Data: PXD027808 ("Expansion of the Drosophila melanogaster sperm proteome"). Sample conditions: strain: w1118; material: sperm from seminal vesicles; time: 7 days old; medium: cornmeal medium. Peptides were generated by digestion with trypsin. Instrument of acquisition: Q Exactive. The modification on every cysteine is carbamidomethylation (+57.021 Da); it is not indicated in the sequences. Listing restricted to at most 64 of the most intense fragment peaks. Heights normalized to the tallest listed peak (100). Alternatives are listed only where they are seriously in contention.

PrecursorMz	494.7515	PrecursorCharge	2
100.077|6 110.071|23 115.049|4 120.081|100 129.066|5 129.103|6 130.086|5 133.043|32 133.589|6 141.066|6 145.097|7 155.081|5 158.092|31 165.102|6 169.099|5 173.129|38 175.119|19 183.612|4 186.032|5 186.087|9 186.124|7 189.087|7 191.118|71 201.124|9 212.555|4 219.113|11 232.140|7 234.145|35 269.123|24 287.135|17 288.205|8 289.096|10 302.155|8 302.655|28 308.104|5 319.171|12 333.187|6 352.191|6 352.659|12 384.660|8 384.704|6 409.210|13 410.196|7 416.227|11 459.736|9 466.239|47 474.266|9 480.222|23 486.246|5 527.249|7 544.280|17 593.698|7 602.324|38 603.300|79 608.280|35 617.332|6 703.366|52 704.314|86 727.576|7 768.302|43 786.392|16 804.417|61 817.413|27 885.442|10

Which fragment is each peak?
175.119 -> y(1) +R, 232.140 -> y(2) +G, 319.171 -> y(3) +S, 466.239 -> y(4) +F, 603.300 -> y(5) +H, 302.155 -> y(5)²⁺, 287.135 -> b(3) +ATN, 158.092 -> y(1)-NH3, 155.081 -> b(2)-H2O, 269.123 -> b(3)-H2O, 145.097 -> a(2), 110.071 -> imm H, 120.081 -> imm F

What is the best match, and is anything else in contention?
ATNVHFSGR - 99%

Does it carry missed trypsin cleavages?
None present.

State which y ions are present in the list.
y1, y2, y3, y4 and y5.

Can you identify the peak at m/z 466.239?
m/z 466.239 corresponds to y(4), i.e. the last 4 residues (FSGR), charge 1+.

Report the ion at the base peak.
m/z 120.081: imm F, the immonium ion of phenylalanine.